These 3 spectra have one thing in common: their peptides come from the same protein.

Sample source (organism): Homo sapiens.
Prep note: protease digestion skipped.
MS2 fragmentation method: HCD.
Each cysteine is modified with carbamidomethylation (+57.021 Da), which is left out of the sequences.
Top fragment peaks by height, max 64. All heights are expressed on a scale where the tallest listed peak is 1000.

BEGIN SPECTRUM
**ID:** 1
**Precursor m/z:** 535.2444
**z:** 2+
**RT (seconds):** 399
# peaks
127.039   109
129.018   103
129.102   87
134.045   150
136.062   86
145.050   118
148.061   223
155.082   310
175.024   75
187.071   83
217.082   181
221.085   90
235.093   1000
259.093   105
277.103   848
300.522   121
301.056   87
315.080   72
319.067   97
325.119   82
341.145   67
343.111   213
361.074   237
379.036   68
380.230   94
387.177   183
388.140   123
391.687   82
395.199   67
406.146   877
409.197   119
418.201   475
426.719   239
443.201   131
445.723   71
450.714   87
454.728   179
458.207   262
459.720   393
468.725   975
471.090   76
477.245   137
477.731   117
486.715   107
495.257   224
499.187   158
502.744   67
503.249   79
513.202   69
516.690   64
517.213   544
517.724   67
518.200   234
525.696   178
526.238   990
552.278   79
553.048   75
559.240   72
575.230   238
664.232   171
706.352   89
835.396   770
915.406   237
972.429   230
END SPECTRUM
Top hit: PGPKDGPGETD
ID confidence: almost certain
Peak identities: y1 (134.045), b2 (155.082), int(GE) (187.071), y2-H2O (217.082), y2 (235.093), int(GPGE) (341.145), b4 (380.230), b9-H2O++ (409.197), b9++ (418.201), y9++ (458.207), b10-H2O++ (459.720), b10++ (468.725), b5-H2O (477.245), y10++ (486.715), b5 (495.257), prec-H2O++ (526.238), b6 (552.278), y6 (575.230), b8 (706.352), b9 (835.396), y9 (915.406), y10 (972.429)

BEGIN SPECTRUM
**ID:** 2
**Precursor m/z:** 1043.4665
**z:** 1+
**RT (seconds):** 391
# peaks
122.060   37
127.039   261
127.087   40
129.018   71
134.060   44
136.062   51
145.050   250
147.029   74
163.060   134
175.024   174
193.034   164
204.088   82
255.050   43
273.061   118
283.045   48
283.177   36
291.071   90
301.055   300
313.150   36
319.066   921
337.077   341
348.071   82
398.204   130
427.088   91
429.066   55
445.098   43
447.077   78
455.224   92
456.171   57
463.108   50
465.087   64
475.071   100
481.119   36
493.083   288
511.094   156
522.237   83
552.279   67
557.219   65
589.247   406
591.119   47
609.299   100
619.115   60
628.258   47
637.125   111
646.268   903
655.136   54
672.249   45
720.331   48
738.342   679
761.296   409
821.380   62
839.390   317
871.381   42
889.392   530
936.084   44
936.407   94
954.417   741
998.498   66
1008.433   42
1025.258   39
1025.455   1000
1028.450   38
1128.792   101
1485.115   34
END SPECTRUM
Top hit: GPKDGPGETDA
ID confidence: almost certain
Peak identities: a2 (127.087), b3 (283.177), b4 (398.204), b5 (455.224), b6 (552.279), y6 (589.247), b7 (609.299), y7-H2O (628.258), y7 (646.268), b8-H2O (720.331), b8 (738.342), y8 (761.296), b9-H2O (821.380), b9 (839.390), y9-H2O (871.381), y9 (889.392), b10-H2O (936.407), b10 (954.417), prec-H2O (1025.455)

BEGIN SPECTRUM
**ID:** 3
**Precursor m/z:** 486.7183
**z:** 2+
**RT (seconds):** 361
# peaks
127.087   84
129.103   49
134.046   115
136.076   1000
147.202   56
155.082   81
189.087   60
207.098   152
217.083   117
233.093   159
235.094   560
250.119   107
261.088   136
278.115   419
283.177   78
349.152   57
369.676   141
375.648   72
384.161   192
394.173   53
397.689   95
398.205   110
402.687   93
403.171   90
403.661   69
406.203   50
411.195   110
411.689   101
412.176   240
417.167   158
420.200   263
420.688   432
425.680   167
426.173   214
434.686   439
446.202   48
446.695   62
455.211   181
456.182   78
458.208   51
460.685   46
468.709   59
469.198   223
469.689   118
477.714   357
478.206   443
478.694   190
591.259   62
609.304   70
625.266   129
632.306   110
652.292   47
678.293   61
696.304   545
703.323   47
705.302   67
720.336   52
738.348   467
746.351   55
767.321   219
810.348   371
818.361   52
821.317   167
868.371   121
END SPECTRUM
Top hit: GPKDGPGETD
ID confidence: almost certain
Peak identities: a2 (127.087), y1 (134.046), b2 (155.082), y2-H2O (217.083), y2 (235.094), b3 (283.177), b8++ (369.676), b4 (398.205), b9-H2O++ (411.195), b9-NH3++ (411.689), b9++ (420.200), y9++ (458.208), prec-H2O++ (477.714), prec-NH3++ (478.206), b7 (609.304), b8-H2O (720.336), b8 (738.348), y8 (818.361)

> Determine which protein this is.
Glutaminase kidney isoform, mitochondrial (GLS, O94925).

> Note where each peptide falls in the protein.
PGPKDGPGETD (103-113), GPKDGPGETD (104-113), GPKDGPGETDA (104-114).

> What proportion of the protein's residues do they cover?
They cover 2% of the protein, 12 of its 669 residues.